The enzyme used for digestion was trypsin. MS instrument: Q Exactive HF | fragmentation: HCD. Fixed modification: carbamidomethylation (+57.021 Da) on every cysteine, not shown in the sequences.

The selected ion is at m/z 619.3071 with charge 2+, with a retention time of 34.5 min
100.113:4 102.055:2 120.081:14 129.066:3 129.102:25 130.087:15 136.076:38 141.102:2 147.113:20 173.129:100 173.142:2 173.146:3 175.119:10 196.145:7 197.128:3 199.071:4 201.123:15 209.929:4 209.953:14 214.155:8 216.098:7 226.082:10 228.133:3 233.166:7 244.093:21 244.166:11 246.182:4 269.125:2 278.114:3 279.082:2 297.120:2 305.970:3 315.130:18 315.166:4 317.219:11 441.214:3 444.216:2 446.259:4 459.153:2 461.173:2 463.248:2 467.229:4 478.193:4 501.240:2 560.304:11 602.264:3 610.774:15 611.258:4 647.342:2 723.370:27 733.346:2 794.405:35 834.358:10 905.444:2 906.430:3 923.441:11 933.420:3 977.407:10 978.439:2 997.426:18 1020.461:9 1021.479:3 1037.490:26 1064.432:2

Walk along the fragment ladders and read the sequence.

At charge 2+, a precursor m/z of 619.3071 gives a neutral mass of 1236.600 Da.

With water plus a proton (19.018) as the starting point, the y ladder from the C-terminus reads:
y1 147.113: +128.095 = K
y2 246.182: +99.069 = V
y3 317.219: +71.037 = A
y4 446.259: +129.040 = E
y5 560.304: +114.045 = N
y6 723.370: +163.066 = Y
y7 794.405: +71.035 = A
y8 923.441: +129.036 = E
y9 1037.490: +114.049 = N
From the last y ion to the whole peptide (MH+): 200.12 = a mass that would fit L/I + S, or T + V

We read the b series from the N-terminus, starting from a proton (1.007):
b2 201.123: +200.116 = a mass that would fit L/I + S, or T + V
b3 315.166: +114.043 = N

These singly charged ions give only part of the sequence: <200.116>NEAYNEAVK.

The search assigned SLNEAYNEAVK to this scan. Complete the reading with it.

- SL: calculated 200.116, observed 200.116
Whole peptide: calculated 1236.599 Da, measured 1236.600.

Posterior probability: 99%
Peak assignments:
  102.06 imm E
  129.10 y1-H2O
  130.09 y1-NH3
  136.08 imm Y
  147.11 y1
  173.13 a2
  201.12 b2
  216.10 NE-CO internal
  226.08 NE-H2O internal
  228.13 LN internal
  244.09 NE internal
  246.18 y2
  278.11 YN internal
  297.12 NEA-H2O internal
  315.13 NEA internal
  315.17 b3
  317.22 y3
  446.26 y4
  478.19 NEAY internal
  560.30 y5
  723.37 y6
  794.41 y7
  905.44 y8-H2O
  923.44 y8
  1020.46 y9-NH3
  1037.49 y9